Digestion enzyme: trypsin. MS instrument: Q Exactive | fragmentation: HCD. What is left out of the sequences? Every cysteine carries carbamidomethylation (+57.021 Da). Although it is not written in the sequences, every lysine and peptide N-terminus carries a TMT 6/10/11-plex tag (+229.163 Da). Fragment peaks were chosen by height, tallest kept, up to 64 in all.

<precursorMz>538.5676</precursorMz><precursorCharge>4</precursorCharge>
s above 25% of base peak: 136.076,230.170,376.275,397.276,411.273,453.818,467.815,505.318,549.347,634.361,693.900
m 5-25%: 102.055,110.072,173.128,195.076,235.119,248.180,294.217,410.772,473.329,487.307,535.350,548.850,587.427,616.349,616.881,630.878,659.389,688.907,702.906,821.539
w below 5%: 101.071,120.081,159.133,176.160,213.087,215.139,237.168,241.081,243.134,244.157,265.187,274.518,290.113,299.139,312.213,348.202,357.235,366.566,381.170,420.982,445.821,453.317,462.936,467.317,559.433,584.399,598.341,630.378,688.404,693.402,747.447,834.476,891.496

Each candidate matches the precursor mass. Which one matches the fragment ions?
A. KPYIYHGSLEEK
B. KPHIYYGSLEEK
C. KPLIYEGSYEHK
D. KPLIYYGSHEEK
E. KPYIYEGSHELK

Answer: B
Match counts for b and y ions: 11 for A, 18 for B, 3 for C, 5 for D and 3 for E.

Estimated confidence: very strong
Annotated peaks: 102.06: imm. E, 110.07: imm. H, 136.08: imm. Y, 215.14: int LE-CO, 230.17: whole tag, 235.12: int PH, 243.13: int LE, 244.16: y2-H2O++, 274.52: b3+++, 294.22: b1++, 312.21: b4+++, 348.20: int PHI, 366.57: b5+++, 376.28: y1, 411.27: b3++, 467.82: b4++, 487.31: y2-H2O, 505.32: y2, 549.35: b5++, 559.43: a1, 587.43: b1, 616.35: y3-H2O, 630.88: b6++, 634.36: y3, 659.39: b7++, 693.90: b8-H2O++, 702.91: b8++, 747.45: y4, 821.54: b3, 834.48: y5, 891.50: y6